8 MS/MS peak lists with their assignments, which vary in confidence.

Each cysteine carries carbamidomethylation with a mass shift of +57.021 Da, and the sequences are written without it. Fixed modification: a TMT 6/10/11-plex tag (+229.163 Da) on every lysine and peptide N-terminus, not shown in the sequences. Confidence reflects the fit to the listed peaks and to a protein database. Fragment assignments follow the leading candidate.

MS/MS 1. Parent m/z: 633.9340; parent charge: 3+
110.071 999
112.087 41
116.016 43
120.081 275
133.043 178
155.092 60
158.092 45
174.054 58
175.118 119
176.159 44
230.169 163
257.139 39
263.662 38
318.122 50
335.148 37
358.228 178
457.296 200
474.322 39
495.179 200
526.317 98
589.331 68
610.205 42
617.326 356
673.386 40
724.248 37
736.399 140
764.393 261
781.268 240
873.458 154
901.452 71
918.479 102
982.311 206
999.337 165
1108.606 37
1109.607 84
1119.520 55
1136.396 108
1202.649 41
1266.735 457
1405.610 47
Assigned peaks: no ion series assigned
ID: no peptide assigned

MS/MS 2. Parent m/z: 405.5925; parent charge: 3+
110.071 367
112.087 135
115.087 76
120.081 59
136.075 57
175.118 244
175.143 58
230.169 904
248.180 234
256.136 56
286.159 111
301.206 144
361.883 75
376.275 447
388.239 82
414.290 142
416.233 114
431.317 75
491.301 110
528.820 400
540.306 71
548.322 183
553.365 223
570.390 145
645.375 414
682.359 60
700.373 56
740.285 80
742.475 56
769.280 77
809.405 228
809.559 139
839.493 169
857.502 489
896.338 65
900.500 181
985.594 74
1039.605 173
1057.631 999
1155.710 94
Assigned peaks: y1 at 376.28, y2 at 491.30, y3 at 548.32, y4 at 645.38, b1 at 301.21, b2 at 414.29, b3 at 570.39, b6 at 839.49, b3-NH3 at 553.37, immonium R-NH3 at 112.09, whole tag at 230.17
ID: ALRPGDK
Match confidence: probable, 95%
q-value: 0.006

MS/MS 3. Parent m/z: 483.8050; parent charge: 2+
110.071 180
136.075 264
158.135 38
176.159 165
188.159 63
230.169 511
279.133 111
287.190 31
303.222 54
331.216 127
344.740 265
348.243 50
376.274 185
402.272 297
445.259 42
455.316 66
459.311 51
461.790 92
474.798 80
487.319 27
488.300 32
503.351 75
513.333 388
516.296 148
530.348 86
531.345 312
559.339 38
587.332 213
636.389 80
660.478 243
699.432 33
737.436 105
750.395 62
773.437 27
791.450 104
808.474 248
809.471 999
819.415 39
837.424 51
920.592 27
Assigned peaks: no ion series assigned
ID: no reliable match

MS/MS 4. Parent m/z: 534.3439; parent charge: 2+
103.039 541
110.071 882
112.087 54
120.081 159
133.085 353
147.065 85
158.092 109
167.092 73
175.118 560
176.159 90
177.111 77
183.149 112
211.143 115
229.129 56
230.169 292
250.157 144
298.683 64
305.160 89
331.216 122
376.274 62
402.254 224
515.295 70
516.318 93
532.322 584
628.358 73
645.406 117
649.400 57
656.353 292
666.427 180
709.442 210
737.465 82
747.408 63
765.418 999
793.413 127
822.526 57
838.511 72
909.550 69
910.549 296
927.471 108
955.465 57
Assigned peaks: y1 at 175.12, y6 at 666.43, y7 at 737.47, b1 at 331.22, b2 at 402.25, b5 at 709.44, b6 at 822.53, y1-NH3 at 158.09, y2-NH3 at 229.13, y6-NH3 at 649.40, immonium R-NH3 at 112.09, whole tag at 230.17
ID: TAPPLLAR
Match confidence: probable, 90%
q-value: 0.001

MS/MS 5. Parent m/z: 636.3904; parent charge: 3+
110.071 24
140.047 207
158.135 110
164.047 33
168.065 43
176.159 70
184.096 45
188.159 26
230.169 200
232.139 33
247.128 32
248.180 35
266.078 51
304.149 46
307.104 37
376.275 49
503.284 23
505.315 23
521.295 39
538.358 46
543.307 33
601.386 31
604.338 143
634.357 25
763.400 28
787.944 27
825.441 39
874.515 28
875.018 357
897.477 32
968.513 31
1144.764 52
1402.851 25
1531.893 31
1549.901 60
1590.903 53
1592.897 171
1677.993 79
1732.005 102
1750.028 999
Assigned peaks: y1 at 376.28, y2 at 505.32, y3 at 634.36, y4 at 763.40, b4 at 1144.76, b6 at 1402.85, b7 at 1531.89, whole tag at 230.17
ID: KKAEEEEK
Match confidence: favoured, 70%

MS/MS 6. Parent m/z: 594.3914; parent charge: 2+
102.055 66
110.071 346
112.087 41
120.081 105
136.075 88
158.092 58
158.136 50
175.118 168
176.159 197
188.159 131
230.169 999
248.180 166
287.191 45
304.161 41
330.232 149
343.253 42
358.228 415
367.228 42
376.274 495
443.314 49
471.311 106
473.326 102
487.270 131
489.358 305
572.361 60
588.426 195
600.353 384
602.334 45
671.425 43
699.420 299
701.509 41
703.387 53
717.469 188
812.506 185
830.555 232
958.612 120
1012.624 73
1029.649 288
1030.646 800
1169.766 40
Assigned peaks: y1 at 376.27, y2 at 489.36, y3 at 588.43, y4 at 701.51, y5 at 830.56, b1 at 287.19, b2 at 358.23, b3 at 487.27, b4 at 600.35, b5 at 699.42, b6 at 812.51, a2 at 330.23, a4 at 572.36, a5 at 671.43, immonium E at 102.06, whole tag at 230.17
ID: GAEIVLK
Match confidence: probable, 95%
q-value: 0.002

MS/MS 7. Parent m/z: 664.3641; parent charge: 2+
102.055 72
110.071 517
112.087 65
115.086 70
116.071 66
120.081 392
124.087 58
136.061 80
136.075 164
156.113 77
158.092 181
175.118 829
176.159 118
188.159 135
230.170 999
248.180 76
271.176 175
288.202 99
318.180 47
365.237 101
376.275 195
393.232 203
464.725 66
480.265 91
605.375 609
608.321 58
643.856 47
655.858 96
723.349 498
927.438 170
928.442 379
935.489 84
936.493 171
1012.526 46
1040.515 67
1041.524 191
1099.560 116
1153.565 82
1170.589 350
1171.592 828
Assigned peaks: y1 at 175.12, y2 at 288.20, y5 at 605.38, y9 at 935.49, b1 at 393.23, b2 at 480.27, b4 at 608.32, b5 at 723.35, b7 at 927.44, b8 at 1040.52, y1-NH3 at 158.09, y2-NH3 at 271.18, a1 at 365.24, a8 at 1012.53, internal FGL at 318.18, immonium R-NH3 at 112.09, immonium F at 120.08, immonium Y at 136.08, whole tag at 230.17
ID: YSGADFGLLR
Match confidence: probable, 95%
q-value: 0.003

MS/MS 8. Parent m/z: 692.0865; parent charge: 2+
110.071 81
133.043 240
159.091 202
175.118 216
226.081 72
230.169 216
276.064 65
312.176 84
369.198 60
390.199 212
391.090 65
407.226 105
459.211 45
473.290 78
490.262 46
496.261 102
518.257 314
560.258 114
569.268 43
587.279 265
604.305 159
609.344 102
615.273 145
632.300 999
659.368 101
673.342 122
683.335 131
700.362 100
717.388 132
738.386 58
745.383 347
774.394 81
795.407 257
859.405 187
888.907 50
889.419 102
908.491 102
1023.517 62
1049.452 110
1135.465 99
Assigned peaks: no ion series assigned
ID: unidentified

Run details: Source species: Nematostella vectensis. Enzymatic digestion was performed using trypsin. Analysis was carried out on Q Exactive.